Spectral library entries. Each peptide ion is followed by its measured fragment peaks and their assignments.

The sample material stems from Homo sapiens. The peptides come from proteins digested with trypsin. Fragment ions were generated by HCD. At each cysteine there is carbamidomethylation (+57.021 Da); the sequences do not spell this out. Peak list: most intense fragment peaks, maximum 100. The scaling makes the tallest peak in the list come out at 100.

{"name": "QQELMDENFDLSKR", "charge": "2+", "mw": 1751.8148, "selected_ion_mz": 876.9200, "mz": [144.477, 175.120, 212.104, 213.057, 239.117, 240.099, 257.124, 294.953, 328.877, 369.141, 390.249, 404.086, 454.975, 481.245, 482.228, 483.221, 503.334, 506.376, 618.356, 677.947, 750.886, 751.382, 858.899, 859.906, 867.917, 868.410, 879.475, 1008.517, 1123.544, 1254.586, 1406.572, 1496.719], "intensity": [3, 7, 6, 4, 6, 26, 6, 7, 4, 28, 6, 8, 20, 8, 11, 6, 20, 5, 9, 7, 7, 8, 8, 10, 61, 100, 7, 12, 21, 24, 8, 10], "annotation": ["", "y(1)", "", "", "b(2)-H2O", "b(2)-NH3", "b(2)", "", "", "b(3)-NH3", "y(3)", "", "", "b(4)-H2O", "b(4)-NH3", "", "y(4)", "", "y(5)", "", "", "", "", "", "prec-H2O²⁺", "prec-NH3²⁺", "y(7)", "y(8)", "y(9)", "y(10)", "", "y(12)"]}
Confidence: confident, 99%

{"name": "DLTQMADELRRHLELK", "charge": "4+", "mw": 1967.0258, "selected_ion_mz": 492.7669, "mz": [110.072, 119.082, 120.082, 129.094, 129.103, 130.087, 136.077, 141.103, 143.119, 147.114, 156.103, 157.135, 175.121, 183.113, 186.089, 191.119, 195.078, 201.124, 203.057, 212.103, 225.100, 226.157, 229.119, 230.114, 242.189, 244.168, 260.198, 266.152, 284.163, 288.206, 330.167, 355.562, 374.655, 380.191, 398.575, 398.912, 416.220, 427.230, 460.598, 460.933, 467.767, 477.761, 479.988, 484.009, 484.261, 488.267, 488.514, 498.601, 500.699, 504.279, 510.305, 514.700, 524.812, 532.843, 534.230, 536.292, 540.961, 541.294, 546.962, 554.629, 554.956, 558.608, 558.942, 560.799, 562.966, 564.288, 566.812, 568.973, 574.645, 580.644, 587.319, 597.363, 612.824, 622.016, 623.355, 626.332, 626.831, 627.325, 654.879, 667.846, 673.342, 681.835, 690.393, 691.867, 723.357, 738.380, 740.875, 741.376, 746.905, 747.400, 755.914, 756.415, 797.435, 802.905, 810.942, 811.432, 819.946, 820.431, 829.938, 1216.962], "intensity": [3, 16, 7, 2, 22, 8, 2, 5, 2, 13, 5, 6, 2, 10, 1, 2, 8, 100, 2, 3, 6, 2, 17, 15, 2, 6, 15, 2, 2, 2, 2, 2, 6, 2, 3, 5, 2, 2, 2, 3, 6, 3, 2, 5, 6, 2, 7, 2, 4, 17, 2, 6, 2, 7, 2, 2, 16, 37, 2, 3, 6, 2, 2, 6, 7, 2, 8, 2, 3, 9, 2, 12, 2, 3, 5, 6, 8, 5, 8, 3, 1, 10, 32, 11, 2, 5, 3, 3, 8, 16, 65, 66, 2, 2, 2, 14, 8, 5, 7, 2], "annotation": ["H immonium", "", "", "", "y(1)-H2O", "y(1)-NH3", "", "", "", "y(1)", "", "", "", "", "", "", "", "a(2)", "", "int TQ-H2O", "", "", "b(2)", "int TQ", "y(2)-H2O", "", "y(2)", "", "", "", "b(3)", "y(8)³⁺", "", "int HLE", "y(9)³⁺", "", "", "", "y(11)³⁺", "y(11)³⁺ iso1", "", "", "", "", "", "prec-H2O⁴⁺", "prec-NH3⁴⁺", "", "", "y(12)³⁺", "", "", "", "y(8)²⁺", "", "", "", "", "y(13)³⁺", "", "", "", "", "", "", "", "", "", "", "y(14)³⁺", "", "y(9)²⁺", "", "", "", "", "", "", "y(10)²⁺", "", "", "", "y(11)²⁺", "", "", "", "", "", "y(12)-H2O²⁺", "y(12)-NH3²⁺", "y(12)²⁺", "y(12)²⁺ iso1", "", "", "y(13)-H2O²⁺", "y(13)-NH3²⁺", "y(13)²⁺", "", "", ""]}
Confidence: confident, 99%

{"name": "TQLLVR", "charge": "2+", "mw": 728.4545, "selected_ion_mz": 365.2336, "mz": [110.072, 110.793, 119.081, 120.081, 120.087, 129.102, 130.086, 136.075, 147.113, 158.092, 159.076, 175.118, 187.069, 195.076, 197.128, 199.179, 201.124, 212.102, 215.139, 227.174, 230.113, 233.164, 237.123, 257.160, 266.161, 267.109, 274.186, 284.171, 305.704, 313.110, 326.194, 348.180, 387.270, 431.755, 431.805, 483.331, 484.253, 484.324, 488.315, 500.355, 611.386, 628.416, 629.416], "intensity": [4, 1, 18, 23, 1, 5, 3, 11, 4, 3, 3, 26, 2, 17, 2, 2, 2, 3, 4, 3, 26, 5, 2, 10, 3, 3, 11, 3, 10, 8, 13, 4, 24, 3, 4, 2, 5, 3, 5, 100, 18, 2, 3], "annotation": ["", "", "", "", "", "", "", "", "", "y(1)-NH3", "", "y(1)", "", "", "", "int LL-CO", "", "b(2)-H2O", "", "int LL", "b(2)", "", "", "y(2)-NH3", "", "", "y(2)", "", "", "", "", "", "y(3)", "", "", "y(4)-NH3", "", "", "", "y(4)", "y(5)-NH3", "y(5)", ""]}
Confidence: probable, 95%